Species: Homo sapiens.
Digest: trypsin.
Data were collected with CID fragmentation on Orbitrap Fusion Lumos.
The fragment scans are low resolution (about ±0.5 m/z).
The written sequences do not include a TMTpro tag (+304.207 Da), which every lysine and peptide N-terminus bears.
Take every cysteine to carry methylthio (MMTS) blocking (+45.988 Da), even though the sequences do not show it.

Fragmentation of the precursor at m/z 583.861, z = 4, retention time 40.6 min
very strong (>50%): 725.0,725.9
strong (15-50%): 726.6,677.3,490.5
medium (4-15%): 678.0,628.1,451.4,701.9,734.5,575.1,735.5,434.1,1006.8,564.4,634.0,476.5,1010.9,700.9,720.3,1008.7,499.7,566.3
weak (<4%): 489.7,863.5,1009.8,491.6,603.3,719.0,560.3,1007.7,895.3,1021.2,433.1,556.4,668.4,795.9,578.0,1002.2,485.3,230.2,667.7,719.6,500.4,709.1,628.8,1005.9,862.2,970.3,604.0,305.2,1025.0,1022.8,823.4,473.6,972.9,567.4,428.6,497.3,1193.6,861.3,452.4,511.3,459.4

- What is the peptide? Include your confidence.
  1. EKIPEEKDK, 99%

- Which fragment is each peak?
  725.0 = y7-H2O^2, 677.3 = y6^2, 490.5 = b3^2, 451.4 = y1, 434.1 = b1 or b2^2, 564.4 = y4^2, 634.0 = y8^3, 499.7 = y3^2, 566.3 = y2, 489.7 = y7^3, 603.3 = b5^2, 567.4 = y2+i, 452.4 = y1+i

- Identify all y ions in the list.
  y1, y2, y3, y4, y6, y7 and y8.